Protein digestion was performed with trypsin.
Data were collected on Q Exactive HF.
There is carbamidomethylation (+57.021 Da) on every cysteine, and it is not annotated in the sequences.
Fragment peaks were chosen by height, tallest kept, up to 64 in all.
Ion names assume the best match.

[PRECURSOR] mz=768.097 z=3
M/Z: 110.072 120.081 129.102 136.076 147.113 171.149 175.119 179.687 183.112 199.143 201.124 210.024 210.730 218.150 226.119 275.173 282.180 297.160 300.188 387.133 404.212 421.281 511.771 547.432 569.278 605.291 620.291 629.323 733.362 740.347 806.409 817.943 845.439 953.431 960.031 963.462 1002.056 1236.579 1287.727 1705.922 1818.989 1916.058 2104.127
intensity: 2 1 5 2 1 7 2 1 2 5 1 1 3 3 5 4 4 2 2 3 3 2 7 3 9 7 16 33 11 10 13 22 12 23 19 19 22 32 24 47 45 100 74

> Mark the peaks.
y1-18 = 129.102, y1 = 147.113, a2 = 171.149, b2 = 199.143, y2-17 = 201.124, y2 = 218.150, int(QP) = 226.119, y3 = 275.173, b3-18 = 282.180, b3 = 300.188, y4 = 404.212, y6 = 629.323, y7-17 = 740.347, y15^2 = 817.943, y19^2 = 1002.056, y16 = 1705.922, y17 = 1818.989, y18 = 1916.058, y20 = 2104.127

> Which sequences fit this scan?
VVTSPLAPDRPLTVVQPQEGAK, 0.99
Likely also present: DKGGLSEEHLAAMTEITGDEAK, 3+, precursor 768.03. Ions: y6 = 620.291, b9 = 953.431, y9 = 963.462, y12 = 1236.579